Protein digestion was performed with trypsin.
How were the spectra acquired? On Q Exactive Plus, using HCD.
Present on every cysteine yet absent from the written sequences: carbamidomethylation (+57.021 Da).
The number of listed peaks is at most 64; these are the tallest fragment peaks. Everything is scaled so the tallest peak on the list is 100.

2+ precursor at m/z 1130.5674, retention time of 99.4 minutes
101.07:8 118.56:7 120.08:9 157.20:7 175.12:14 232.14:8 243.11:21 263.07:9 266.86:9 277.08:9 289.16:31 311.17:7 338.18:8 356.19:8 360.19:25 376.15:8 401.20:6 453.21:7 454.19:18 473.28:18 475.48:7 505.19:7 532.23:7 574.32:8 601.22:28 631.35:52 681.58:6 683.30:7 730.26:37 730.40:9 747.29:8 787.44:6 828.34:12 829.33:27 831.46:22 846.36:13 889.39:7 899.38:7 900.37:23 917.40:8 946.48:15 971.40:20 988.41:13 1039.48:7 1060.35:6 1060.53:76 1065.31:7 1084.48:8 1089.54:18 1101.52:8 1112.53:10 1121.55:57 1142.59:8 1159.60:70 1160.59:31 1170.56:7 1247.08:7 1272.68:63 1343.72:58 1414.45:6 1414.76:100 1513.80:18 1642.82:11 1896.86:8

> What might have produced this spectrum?
QNLDM(+15.99)EVAALVNDTVGTLAGGR
Estimated confidence: 0.99

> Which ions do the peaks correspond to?
101.07  a1
175.12  y1
232.14  y2
243.11  b2
263.07  internal DM(+15.99)
277.08  internal M(+15.99)E
289.16  y3
338.18  b3-H2O
356.19  b3
360.19  y4
376.15  internal LDM(+15.99)
453.21  b4-H2O
454.19  b4-NH3
473.28  y5
505.19  internal LDM(+15.99)E
574.32  y6
601.22  b5-NH3
631.35  y7
683.30  b6-CH4SO
730.26  b6-NH3
747.29  b6
828.34  b7-H2O
829.33  b7-NH3
831.46  y9
846.36  b7
899.38  b8-H2O
900.37  b8-NH3
917.40  b8
946.48  y10
971.40  b9-NH3
1060.53  y11
1084.48  b10-NH3
1101.52  b10
1121.55  p-H2O 2+
1142.59  y12-NH3
1159.60  y12
1272.68  y13
1343.72  y14
1414.76  y15

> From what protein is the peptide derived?
hexokinase (AXG93_4134s1080, A0A176VHS6), residues 265 to 286; the same sequence is also encoded elsewhere (other genes: 1).

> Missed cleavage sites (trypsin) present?
It has none.

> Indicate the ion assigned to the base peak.
The ion observed at m/z 1414.76 is y15. It represents the last 15 residues (AALVNDTVGTLAGGR), charge 1+.

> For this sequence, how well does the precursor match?
The m/z should be 1130.5655 in theory, so the error is +1.7 ppm.